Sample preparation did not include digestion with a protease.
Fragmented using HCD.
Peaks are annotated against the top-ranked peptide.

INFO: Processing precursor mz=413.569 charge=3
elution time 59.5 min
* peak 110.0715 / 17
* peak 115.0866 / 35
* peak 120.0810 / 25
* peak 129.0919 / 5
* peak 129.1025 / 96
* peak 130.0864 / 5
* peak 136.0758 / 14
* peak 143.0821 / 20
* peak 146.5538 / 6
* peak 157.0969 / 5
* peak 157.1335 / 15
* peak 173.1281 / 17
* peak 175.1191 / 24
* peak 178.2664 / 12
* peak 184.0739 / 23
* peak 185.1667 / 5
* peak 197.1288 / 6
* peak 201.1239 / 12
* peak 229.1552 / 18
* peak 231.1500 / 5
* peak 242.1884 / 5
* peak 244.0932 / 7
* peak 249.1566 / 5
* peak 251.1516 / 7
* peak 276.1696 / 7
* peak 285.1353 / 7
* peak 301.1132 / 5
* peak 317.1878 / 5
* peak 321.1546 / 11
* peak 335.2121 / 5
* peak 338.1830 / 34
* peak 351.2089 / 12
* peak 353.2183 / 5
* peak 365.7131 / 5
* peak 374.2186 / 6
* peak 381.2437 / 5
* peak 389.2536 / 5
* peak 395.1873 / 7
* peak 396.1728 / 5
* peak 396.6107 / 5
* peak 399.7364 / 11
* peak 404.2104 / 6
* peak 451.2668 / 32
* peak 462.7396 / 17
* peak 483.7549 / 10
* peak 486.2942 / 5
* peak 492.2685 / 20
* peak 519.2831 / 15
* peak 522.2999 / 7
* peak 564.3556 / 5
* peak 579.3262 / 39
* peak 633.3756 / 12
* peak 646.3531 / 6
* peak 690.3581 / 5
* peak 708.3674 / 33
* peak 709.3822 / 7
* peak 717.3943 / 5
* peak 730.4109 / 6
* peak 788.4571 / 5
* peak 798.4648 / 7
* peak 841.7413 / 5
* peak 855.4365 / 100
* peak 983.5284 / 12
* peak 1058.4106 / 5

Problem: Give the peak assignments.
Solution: {"y7": 855.4365, "y5": 579.3262, "a2": 115.0866, "y2": 338.1830, "y6": 708.3674, "y3": 451.2668, "immonium F": 120.0810, "y1": 175.1191, "y8^2": 492.2685, "b2": 143.0821, "immonium Y": 136.0758, "y8": 983.5284, "y2-17": 321.1546, "y8-17^2": 483.7549, "int KF": 276.1696, "y4": 522.2999, "int IK": 242.1884, "b7": 717.3943, "y6-18": 690.3581, "int IKF": 389.2536}

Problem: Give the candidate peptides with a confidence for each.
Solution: AAIKFEGAIYR
Posterior probability: 0.99

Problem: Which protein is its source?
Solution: Trifunctional purine biosynthetic protein adenosine-3 (GART, P22102), residues 408 to 418.

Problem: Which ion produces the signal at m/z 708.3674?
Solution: The peak at m/z 708.3674 is the ion y6, which here means the last 6 residues (EGAIYR), charge 1+.